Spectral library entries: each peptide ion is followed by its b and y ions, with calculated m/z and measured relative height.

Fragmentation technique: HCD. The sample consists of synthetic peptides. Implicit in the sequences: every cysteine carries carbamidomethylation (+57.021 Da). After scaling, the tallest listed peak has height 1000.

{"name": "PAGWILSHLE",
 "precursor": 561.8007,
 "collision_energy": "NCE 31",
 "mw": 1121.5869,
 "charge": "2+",
 "peaks": [[148.060, 90, "y(1)"], [169.097, 940, "b(2)"], [226.119, 600, "b(3)"], [261.145, 210, "y(2)"], [398.203, 780, "y(3)"], [412.198, 550, "b(4)"], [431.732, 500, "b(8)^2"], [485.235, 740, "y(4)"], [488.274, 80, "b(9)^2"], [525.282, 270, "b(5)"], [598.320, 700, "y(5)"], [638.366, 120, "b(6)"], [711.404, 630, "y(6)"], [725.398, 190, "b(7)"], [862.457, 200, "b(8)"], [897.483, 160, "y(7)"], [954.504, 1000, "y(8)"], [1025.542, 840, "y(9)"]]}

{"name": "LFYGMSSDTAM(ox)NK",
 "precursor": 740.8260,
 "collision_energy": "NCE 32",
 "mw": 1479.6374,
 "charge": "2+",
 "peaks": [[147.113, 140, "y(1)"], [261.156, 1000, "y(2)"], [408.191, 240, "y(3)"], [424.223, 40, "b(3)"], [479.228, 160, "y(4)"], [481.245, 70, "b(4)"], [500.707, 30, "y(9)^2"], [580.276, 260, "y(5)"], [695.303, 150, "y(6)"], [699.317, 20, "b(6)"], [782.335, 330, "y(7)"], [869.367, 670, "y(8)"], [1000.407, 190, "y(9)"], [1057.429, 660, "y(10)"], [1220.492, 440, "y(11)"], [1367.561, 30, "y(12)"]]}

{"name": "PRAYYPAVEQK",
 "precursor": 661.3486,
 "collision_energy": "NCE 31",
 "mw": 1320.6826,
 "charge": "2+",
 "peaks": [[147.113, 240, "y(1)"], [254.161, 110, "b(2)"], [275.171, 290, "y(2)"], [325.198, 10, "b(3)"], [374.692, 160, "b(6)^2"], [404.214, 140, "y(3)"], [410.211, 180, "b(7)^2"], [459.745, 110, "b(8)^2"], [488.262, 50, "b(4)"], [503.282, 60, "y(4)"], [524.267, 90, "b(9)^2"], [574.320, 10, "y(5)"], [588.296, 30, "b(10)^2"], [651.325, 400, "b(5)"], [671.372, 200, "y(6)"], [748.378, 10, "b(6)"], [819.415, 630, "b(7)"], [834.436, 40, "y(7)"], [918.483, 610, "b(8)"], [997.499, 10, "y(8)"], [1047.526, 1000, "b(9)"], [1068.536, 70, "y(9)"], [1175.584, 240, "b(10)"]]}

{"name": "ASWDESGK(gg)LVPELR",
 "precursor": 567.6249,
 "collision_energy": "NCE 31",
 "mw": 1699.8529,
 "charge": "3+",
 "peaks": [[159.076, 60, "b(2)"], [175.119, 30, "y(1)"], [257.653, 160, "y(4)^2"], [288.203, 130, "y(2)"], [307.187, 10, "y(5)^2"], [417.246, 30, "y(3)"], [460.183, 20, "b(4)"], [484.798, 10, "y(7)^2"], [514.298, 1000, "y(4)"], [544.754, 10, "b(9)^2"], [556.825, 10, "y(9)^2"], [589.225, 20, "b(5)"], [613.367, 150, "y(5)"], [676.257, 10, "b(6)"], [678.859, 30, "y(11)^2"], [726.451, 120, "y(6)"], [763.878, 10, "b(13)^2"], [771.899, 50, "y(12)^2"], [815.415, 20, "y(13)^2"], [975.417, 60, "b(8)"], [1025.610, 20, "y(8)"], [1088.501, 70, "b(9)"], [1112.642, 20, "y(9)"]]}

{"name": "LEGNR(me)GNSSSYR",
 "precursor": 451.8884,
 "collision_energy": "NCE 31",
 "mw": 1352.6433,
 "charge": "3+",
 "peaks": [[175.119, 40, "y(1)"], [243.134, 50, "b(2)"], [425.214, 20, "y(3)"], [512.246, 20, "y(4)"], [527.755, 20, "y(9)^2"], [556.266, 1000, "y(10)^2"], [599.278, 30, "y(5)"], [620.787, 810, "y(11)^2"], [770.343, 40, "y(7)"]]}

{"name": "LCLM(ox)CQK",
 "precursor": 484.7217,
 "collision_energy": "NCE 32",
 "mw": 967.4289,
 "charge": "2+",
 "peaks": [[147.113, 100, "y(1)"], [274.122, 480, "b(2)"], [275.171, 60, "y(2)"], [348.164, 10, "y(5)^2"], [428.180, 280, "y(6)^2"], [435.202, 360, "y(3)"], [534.241, 30, "b(4)"], [582.237, 410, "y(4)"], [695.321, 1000, "y(5)"], [855.352, 650, "y(6)"]]}

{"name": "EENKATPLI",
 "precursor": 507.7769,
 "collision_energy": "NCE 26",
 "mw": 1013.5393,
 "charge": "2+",
 "peaks": [[132.102, 1000, "y(1)"], [245.186, 177, "y(2)"], [259.092, 118, "b(2)"], [337.161, 24, "b(6)^2"], [342.239, 894, "y(3)"], [373.135, 12, "b(3)"], [385.688, 318, "b(7)^2"], [442.230, 153, "b(8)^2"], [443.286, 59, "y(4)"], [501.230, 24, "b(4)"], [514.324, 12, "y(5)"], [572.267, 71, "b(5)"], [642.419, 47, "y(6)"], [673.315, 529, "b(6)"], [756.461, 247, "y(7)"], [770.368, 59, "b(7)"], [883.452, 577, "b(8)"], [885.504, 24, "y(8)"]]}

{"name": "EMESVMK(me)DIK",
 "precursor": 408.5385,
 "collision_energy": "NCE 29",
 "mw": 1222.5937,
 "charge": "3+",
 "peaks": [[147.113, 470, "y(1)"], [259.171, 10, "y(4)^2"], [260.197, 1000, "y(2)"], [261.090, 20, "b(2)"], [324.691, 60, "y(5)^2"], [374.225, 70, "y(6)^2"], [375.224, 20, "y(3)"], [417.741, 220, "y(7)^2"], [482.263, 190, "y(8)^2"], [517.334, 90, "y(4)"], [547.783, 10, "y(9)^2"], [648.375, 210, "y(5)"], [747.443, 80, "y(6)"], [834.475, 60, "y(7)"]]}